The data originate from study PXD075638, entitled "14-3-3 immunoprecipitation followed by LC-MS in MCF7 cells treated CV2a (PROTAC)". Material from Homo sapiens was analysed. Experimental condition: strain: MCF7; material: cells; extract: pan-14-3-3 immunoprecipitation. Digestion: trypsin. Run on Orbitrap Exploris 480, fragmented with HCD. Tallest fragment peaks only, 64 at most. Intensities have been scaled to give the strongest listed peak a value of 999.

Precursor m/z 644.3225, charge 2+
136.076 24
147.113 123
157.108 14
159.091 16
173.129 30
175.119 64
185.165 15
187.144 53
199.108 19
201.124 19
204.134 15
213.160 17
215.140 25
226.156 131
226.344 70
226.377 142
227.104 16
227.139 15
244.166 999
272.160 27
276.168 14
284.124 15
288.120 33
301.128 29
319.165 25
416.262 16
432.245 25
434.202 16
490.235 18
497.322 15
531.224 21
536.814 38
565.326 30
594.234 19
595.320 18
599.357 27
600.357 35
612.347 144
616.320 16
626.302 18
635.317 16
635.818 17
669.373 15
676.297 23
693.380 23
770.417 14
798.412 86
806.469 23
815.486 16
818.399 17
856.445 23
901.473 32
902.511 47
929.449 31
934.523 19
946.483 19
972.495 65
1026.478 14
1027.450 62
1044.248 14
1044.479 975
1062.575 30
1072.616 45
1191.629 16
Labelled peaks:
147.113 → y1+
244.166 → y2+
490.235 → y4+
676.297 → y6+
497.322 → b5+
612.347 → b6+
669.373 → b7+
798.412 → b8+
929.449 → b9+
1044.479 → b10+
226.156 → y2-H2O+
227.139 → y2-NH3+
595.320 → b6-NH3+
1026.478 → b10-H2O+
1027.450 → b10-NH3+
770.417 → a8+
635.317 → parent-H2O++
635.818 → parent-H2O++ M+1
Proposed sequence: RGGILDGEMDPK
Match probability: 0.99
Close rivals: nothing close
Molecular formula: C53H90N16O19S
Intensity explained: 67%
Bond coverage: 7 of 11
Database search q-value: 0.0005
Species: Homo sapiens
Measured neutral mass: 1286.630 Da
Order not fixed by the main ion series: R1-L5